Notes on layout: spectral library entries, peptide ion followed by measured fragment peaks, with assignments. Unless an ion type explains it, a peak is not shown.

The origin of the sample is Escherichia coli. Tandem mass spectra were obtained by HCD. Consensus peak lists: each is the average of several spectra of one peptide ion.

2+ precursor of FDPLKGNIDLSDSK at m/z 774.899
[120.081,8] [imm. F],
[129.102,24] [y1-H2O],
[147.113,9] [y1],
[183.150,13] [internal PL-CO],
[211.144,11] [internal PL],
[234.145,26] [y2],
[235.108,5] [a2],
[263.103,8] [b2],
[326.172,5] [internal DPL],
[339.239,15] [internal PLK],
[349.172,5] [y3],
[360.155,10] [b3],
[436.203,8] [y4],
[445.246,5] [a4],
[473.243,5] [b4],
[538.782,16] [y10^2+],
[549.290,12] [y5],
[634.849,6] [y12-H2O^2+],
[643.851,100] [y12^2+],
[664.328,9] [y6],
[701.370,9] [y13^2+],
[766.385,6] [precursor-NH3^2+],
[948.465,43] [y9],
[1076.553,20] [y10],
[1189.649,4] [y11],
[1286.705,5] [y12],
[1315.657,5] [b12]
Confidence: 0.99

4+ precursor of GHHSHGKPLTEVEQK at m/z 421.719
[167.093,35] [a2],
[183.149,29] [internal PL-CO],
[195.088,100] [b2],
[211.144,14] [internal PL],
[231.097,15] [internal TE],
[257.161,36] [y2-H2O],
[258.144,60] [y2-NH3],
[275.171,40] [y2],
[314.136,47] [b3-H2O],
[323.181,13] [internal HGK],
[332.146,14] [b3],
[371.181,15] [b7^2+],
[386.203,74] [y3-H2O],
[404.216,31] [y3],
[417.216,16] [precursor-H2O^4+],
[417.467,15] [precursor-NH3^4+],
[476.247,15] [b9^2+],
[503.283,70] [y4],
[582.288,16] [b11-H2O^2+],
[591.294,30] [b11^2+],
[614.316,24] [y5-H2O],
[632.325,48] [y5],
[733.372,30] [y6],
[741.354,15] [b7],
[943.508,13] [y8]
Confidence: 0.99

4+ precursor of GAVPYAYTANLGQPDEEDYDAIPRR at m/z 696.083
[200.139,6] [a3],
[213.087,5] [internal PD],
[228.134,17] [b3],
[233.128,28] [internal PY-CO],
[261.123,20] [internal PY],
[306.700,9] [y5^2+],
[332.160,25] [internal PYA],
[411.245,8] [y3-NH3],
[428.273,11] [y3],
[445.745,14] [y7^2+],
[492.563,18] [y12^3+],
[495.224,8] [internal PYAY],
[567.780,6] [y9^2+],
[586.199,9] [internal PDEED],
[612.393,22] [y5],
[632.301,23] [y10^2+],
[667.307,6] [internal PYAYTA],
[689.816,11] [y11^2+],
[738.340,100] [y12^2+],
[793.858,10] [y13-NH3^2+],
[802.376,6] [y13^2+],
[822.367,5] [y14-NH3^2+],
[830.880,44] [y14^2+],
[887.425,8] [y15^2+],
[890.483,11] [y7],
[894.436,8] [b9],
[944.447,11] [y16^2+],
[979.964,8] [y17^2+],
[1030.487,11] [y18^2+],
[1147.540,14] [y20^2+]
Confidence: 0.99